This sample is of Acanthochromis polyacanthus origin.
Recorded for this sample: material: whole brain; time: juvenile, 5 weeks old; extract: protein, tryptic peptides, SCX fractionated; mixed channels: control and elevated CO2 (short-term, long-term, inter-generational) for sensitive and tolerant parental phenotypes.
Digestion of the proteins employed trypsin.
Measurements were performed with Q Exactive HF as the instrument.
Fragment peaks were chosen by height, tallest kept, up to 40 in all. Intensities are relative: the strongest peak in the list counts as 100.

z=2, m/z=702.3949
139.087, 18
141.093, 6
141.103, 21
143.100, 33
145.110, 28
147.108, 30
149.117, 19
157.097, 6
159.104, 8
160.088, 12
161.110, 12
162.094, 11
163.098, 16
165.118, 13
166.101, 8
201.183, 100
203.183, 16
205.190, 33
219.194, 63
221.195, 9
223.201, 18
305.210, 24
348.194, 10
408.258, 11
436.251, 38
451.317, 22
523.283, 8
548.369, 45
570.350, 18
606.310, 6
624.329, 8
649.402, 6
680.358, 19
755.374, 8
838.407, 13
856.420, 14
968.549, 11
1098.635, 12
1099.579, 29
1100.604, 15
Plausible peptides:
1. (+304.21)-MSTMTPK(+304.21) 99%
Elemental formula: C46[13C]14H106N14[15N]2O17S2; Monoisotopic mass: 1402.7774 Da; Error: -1.5 ppm; Explained intensity: 25%; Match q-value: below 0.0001
Ion assignments:
whole tag: 305.210
a1: 408.258
b1: 436.251
y1: 451.317
b2: 523.283
y2: 548.369
b3: 624.329
b4: 755.374
b5-H2O: 838.407
b5: 856.420
y6: 968.549